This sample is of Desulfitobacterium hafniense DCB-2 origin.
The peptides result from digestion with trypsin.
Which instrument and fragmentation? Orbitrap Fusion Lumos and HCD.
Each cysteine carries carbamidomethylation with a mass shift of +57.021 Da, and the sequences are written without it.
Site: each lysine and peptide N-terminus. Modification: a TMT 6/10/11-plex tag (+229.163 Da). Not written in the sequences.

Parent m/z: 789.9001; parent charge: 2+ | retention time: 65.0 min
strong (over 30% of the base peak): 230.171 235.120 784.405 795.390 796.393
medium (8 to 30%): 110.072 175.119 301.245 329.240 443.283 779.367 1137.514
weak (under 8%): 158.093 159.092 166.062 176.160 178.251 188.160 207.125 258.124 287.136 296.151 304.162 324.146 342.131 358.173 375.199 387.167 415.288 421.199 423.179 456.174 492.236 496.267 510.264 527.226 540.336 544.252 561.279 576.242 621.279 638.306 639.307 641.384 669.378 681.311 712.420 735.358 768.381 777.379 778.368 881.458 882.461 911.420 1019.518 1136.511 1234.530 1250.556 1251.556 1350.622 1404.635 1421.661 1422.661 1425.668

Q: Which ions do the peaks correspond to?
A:
m/z 175.119: y1
m/z 304.162: y2
m/z 375.199: y3
m/z 561.279: y4
m/z 795.390: y6
m/z 1136.511: y9
m/z 1250.556: y10
m/z 329.240: b1
m/z 443.283: b2
m/z 540.336: b3
m/z 669.378: b4
m/z 784.405: b5
m/z 881.458: b6
m/z 158.093: y1-NH3
m/z 287.136: y2-NH3
m/z 358.173: y3-NH3
m/z 544.252: y4-NH3
m/z 681.311: y5-NH3
m/z 777.379: y6-H2O
m/z 778.368: y6-NH3
m/z 301.245: a1
m/z 415.288: a2
m/z 641.384: a4
m/z 207.125: int. PH-CO
m/z 235.120: int. PH
m/z 258.124: int. WA
m/z 296.151: int. HW-CO
m/z 324.146: int. HW
m/z 342.131: int. PED
m/z 387.167: int. WAE
m/z 421.199: int. PHW
m/z 456.174: int. NPED
m/z 492.236: int. PHWA
m/z 576.242: int. PEDPH
m/z 621.279: int. PHWAE
m/z 110.072: imm(H)
m/z 159.092: imm(W)
m/z 230.171: intact tag

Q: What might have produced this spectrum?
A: VNPEDPHWAER (confidence 0.99)

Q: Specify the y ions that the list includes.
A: y1, y2, y3, y4, y6, y9 and y10.

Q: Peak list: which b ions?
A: b1, b2, b3, b4, b5 and b6.

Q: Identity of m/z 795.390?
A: The m/z 795.390 peak is y6, meaning the last 6 residues (PHWAER), charge 1+.